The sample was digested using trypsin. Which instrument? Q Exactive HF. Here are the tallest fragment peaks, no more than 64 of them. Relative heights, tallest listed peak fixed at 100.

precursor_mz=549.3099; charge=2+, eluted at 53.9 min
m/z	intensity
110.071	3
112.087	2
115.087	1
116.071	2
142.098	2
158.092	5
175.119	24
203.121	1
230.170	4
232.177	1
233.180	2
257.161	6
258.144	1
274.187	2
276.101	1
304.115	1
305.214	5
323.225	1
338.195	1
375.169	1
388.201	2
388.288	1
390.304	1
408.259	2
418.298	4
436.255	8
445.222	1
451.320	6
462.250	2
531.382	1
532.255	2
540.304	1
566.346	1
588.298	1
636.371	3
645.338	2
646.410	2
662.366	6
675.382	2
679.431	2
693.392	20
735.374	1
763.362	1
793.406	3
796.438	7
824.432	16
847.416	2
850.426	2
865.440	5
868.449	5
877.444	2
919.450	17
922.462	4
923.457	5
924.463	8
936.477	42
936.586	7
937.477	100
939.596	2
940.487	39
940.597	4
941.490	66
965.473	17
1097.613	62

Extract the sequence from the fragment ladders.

The neutral mass of the precursor (m/z 549.3099, 2+) is 1096.605 Da.

Series: y; read from: C-terminus; start: water plus a proton (19.018):
y1 175.119: +156.101 = R
y2 274.187: +99.068 = V
y4 462.250: +188.063 = possibly G + M, or S + T (order not shown)
y6 662.366: +200.116 = possibly L/I + S, or T + V (order not shown)
Going from the last y ion to the whole peptide (MH+): 435.25 = M with the terminal +304.21

Starting from a proton (1.007), the b series reads from the N-terminus:
b1 436.255: +435.248 = M with the terminal +304.21
b3 636.371: +200.116 = possibly L/I + S, or T + V (order not shown)
b4 693.392: +57.021 = G
b5 824.432: +131.040 = M
Between the last b ion and the whole peptide (MH+ - H2O): 255.17 = possibly R + V (order not shown)

Reading, N- to C-terminus: (tmtpro)-M[gap 200.116]GMVR (unresolved stretches are given as masses).

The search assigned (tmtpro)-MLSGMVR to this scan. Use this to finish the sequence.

200.116: LS, 200.116 by calculation
Total: 1096.606 Da calculated, 1096.605 Da from the precursor.

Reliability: secure
Matched peaks: 175.119 -> y(1)+, 274.187 -> y(2)+, 462.250 -> y(4)+, 662.366 -> y(6)+, 436.255 -> b(1)+, 636.371 -> b(3)+, 693.392 -> b(4)+, 824.432 -> b(5)+, 158.092 -> y(1)-NH3+, 257.161 -> y(2)-NH3+, 388.201 -> y(3)-NH3+, 445.222 -> y(4)-NH3+, 532.255 -> y(5)-NH3+, 645.338 -> y(6)-NH3+, 675.382 -> b(4)-H2O+, 408.259 -> a(1)+, 796.438 -> a(5)+, 540.304 -> parent-H2O++, 1097.613 -> parent+, 112.087 -> Imm-R-NH3, 305.214 -> whole tag